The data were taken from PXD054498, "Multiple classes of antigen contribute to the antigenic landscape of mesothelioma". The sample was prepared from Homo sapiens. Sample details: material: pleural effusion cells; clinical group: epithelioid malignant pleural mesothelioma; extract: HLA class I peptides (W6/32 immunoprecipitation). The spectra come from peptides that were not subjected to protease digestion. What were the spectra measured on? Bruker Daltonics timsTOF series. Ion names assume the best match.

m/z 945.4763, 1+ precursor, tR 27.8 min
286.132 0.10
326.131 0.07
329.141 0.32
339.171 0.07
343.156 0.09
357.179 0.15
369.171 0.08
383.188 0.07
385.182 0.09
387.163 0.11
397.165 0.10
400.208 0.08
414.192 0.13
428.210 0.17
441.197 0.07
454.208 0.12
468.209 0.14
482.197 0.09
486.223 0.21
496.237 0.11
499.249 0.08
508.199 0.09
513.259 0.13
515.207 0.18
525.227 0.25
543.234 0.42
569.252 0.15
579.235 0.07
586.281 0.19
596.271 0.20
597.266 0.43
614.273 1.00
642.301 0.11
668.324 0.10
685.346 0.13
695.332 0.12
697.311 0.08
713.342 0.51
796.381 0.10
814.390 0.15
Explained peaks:
- 329.14: b3 +AEQ
- 428.21: b4 +V
- 543.23: b5 +D
- 614.27: b6 +A
- 713.34: b7 +V
- 814.39: b8 +T
- 525.23: b5-H2O
- 596.27: b6-H2O
- 695.33: b7-H2O
- 796.38: b8-H2O
- 586.28: a6
- 685.35: a7
- 286.13: VDA internal
- 343.16: QVD internal
- 357.18: EQV internal
- 414.19: QVDA internal
Candidate peptides:
1) AEQVDAVTL [99%]
Theoretical neutral mass: 944.4815 Da; Error: -13.2 ppm; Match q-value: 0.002; From protein: Melanotransferrin (MELTF, P08582); Taxon: Homo sapiens; Measured neutral mass: 944.469 Da